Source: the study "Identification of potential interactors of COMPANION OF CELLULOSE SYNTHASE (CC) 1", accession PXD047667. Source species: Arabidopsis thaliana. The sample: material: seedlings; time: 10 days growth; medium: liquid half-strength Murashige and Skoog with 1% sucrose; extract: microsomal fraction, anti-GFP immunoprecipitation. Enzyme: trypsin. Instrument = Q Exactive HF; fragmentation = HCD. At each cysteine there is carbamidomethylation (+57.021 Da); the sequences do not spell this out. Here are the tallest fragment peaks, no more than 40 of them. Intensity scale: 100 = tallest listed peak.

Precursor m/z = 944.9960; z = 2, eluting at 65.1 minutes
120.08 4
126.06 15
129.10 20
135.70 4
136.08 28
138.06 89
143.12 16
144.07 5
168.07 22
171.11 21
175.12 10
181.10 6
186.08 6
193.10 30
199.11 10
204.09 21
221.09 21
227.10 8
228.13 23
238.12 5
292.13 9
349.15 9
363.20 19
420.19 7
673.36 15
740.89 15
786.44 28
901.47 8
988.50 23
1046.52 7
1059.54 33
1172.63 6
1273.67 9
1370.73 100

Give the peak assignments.
ion	m/z
immonium Y	136.08
a2	143.12
b2	171.11
y1	175.12
int PT-H2O	181.10
int GY-CO	193.10
int PT	199.11
int GY	221.09
b3	228.13
int YQ	292.13
int GYQ	349.15
y6	673.36
y14-H2O²⁺	740.89
y7	786.44
b9	901.47
b10	988.50
y10	1059.54
y11	1172.63
y12	1273.67
y13	1370.73

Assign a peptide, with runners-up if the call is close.
#1 AVGYQPTLASDLGALQER - very high